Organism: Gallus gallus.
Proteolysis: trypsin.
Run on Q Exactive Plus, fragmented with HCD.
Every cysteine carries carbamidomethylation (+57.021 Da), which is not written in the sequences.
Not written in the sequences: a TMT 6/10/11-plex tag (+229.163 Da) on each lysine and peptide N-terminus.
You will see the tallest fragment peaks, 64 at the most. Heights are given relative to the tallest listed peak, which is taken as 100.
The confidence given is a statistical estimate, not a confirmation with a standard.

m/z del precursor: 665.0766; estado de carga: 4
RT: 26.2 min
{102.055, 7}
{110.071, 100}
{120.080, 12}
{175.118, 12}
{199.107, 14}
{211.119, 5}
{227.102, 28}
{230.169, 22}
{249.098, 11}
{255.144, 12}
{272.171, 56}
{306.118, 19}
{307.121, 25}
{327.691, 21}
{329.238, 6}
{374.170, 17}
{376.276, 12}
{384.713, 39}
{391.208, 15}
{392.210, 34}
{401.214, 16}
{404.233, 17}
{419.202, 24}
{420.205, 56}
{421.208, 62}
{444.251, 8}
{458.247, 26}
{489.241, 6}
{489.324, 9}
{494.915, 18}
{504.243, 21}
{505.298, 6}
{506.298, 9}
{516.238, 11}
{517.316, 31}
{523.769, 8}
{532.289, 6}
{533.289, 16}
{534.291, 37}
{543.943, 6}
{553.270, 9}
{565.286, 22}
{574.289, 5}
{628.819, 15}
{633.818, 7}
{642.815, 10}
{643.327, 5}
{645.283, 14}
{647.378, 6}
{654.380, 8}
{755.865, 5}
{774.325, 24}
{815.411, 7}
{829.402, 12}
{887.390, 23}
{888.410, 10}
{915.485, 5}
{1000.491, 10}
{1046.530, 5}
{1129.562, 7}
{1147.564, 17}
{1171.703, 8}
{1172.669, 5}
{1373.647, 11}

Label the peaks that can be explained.
102.055: imm(E), 110.071: imm(H), 120.080: imm(F), 175.118: y1, 199.107: internal-PE-CO, 227.102: internal-PE, 230.169: whole tag, 255.144: y2-NH3, 272.171: y2, 327.691: b4++, 374.170: internal-PEF, 384.713: b5++, 401.214: y3, 404.233: b2, 458.247: b6++, 489.324: a3, 504.243: b11+++, 516.238: y4, 517.316: b3, 523.769: b7++, 553.270: b12+++, 565.286: b8-H2O++, 574.289: b8++, 633.818: b9-H2O++, 642.815: b9++, 645.283: y5, 654.380: b4, 755.865: b11++, 774.325: y6, 829.402: b12++, 915.485: b6, 1000.491: y8, 1046.530: b7, 1129.562: b8-H2O, 1147.564: b8, 1373.647: y11

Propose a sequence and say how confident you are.
SSIHNFMTHPEFILEEDEPR [0.99]

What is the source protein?
Calcium-transporting ATPase (ATP2B4, A0A1D5PJX0), residues 1129 to 1148.